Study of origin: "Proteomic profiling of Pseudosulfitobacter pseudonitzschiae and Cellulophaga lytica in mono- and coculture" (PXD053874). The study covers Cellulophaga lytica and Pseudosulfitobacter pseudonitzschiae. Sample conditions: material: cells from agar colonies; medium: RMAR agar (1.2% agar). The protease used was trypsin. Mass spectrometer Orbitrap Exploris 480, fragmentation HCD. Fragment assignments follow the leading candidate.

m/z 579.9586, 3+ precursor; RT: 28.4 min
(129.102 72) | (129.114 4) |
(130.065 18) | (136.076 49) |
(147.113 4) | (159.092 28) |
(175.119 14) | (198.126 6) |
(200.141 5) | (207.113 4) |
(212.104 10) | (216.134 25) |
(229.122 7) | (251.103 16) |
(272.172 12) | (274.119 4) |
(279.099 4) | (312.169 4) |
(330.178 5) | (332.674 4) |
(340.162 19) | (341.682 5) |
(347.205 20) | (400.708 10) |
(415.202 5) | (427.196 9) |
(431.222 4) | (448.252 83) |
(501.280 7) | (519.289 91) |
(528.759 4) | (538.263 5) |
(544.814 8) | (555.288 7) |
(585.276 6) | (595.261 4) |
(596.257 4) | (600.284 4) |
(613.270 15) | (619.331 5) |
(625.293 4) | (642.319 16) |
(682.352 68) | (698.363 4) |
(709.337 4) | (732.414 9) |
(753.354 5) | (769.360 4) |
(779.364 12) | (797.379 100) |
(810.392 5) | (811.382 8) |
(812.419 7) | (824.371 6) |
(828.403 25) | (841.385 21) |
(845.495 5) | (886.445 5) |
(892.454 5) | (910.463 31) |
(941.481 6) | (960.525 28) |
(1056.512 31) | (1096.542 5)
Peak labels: 129.11 R immonium; 136.08 Y immonium; 159.09 W immonium; 175.12 y1; 198.13 b2-H2O; 212.10 internal-PN; 216.13 b2; 251.10 internal-DY-CO; 274.12 internal-SW; 279.10 internal-DY; 330.18 y3-NH3; 332.67 y6-H2O²⁺; 340.16 internal-PNQ; 341.68 y6²⁺; 347.21 y3; 427.20 internal-PNQS; 431.22 y4-NH3; 448.25 y4; 501.28 y5-H2O; 519.29 y5; 528.76 b9²⁺; 538.26 b5-NH3; 555.29 b5; 613.27 internal-PNQSW; 625.29 b6-NH3; 642.32 b6; 682.35 y6; 753.35 y13-NH3²⁺; 779.36 y7-H2O; 797.38 y7; 810.39 b7-H2O; 828.40 b7; 892.45 y8-H2O; 910.46 y8; 941.48 b8; 1056.51 b9; 1096.54 y9
Sequence: SKPNQSWLDYATTAR (high)
Modifications: none; Molecular formula: C76H116N22O25; Bonds covered: 10 of 14; Protein match: (P)ppGpp synthetase I, SpoT/RelA (Celly_0277, F0RH74)
Probably co-isolated: AKDLLEEITK, 2+, precursor 580.33. Ions: 147.11 y1; 200.14 b2; 619.33 y5; 732.41 y6; 845.50 y7; 960.53 y8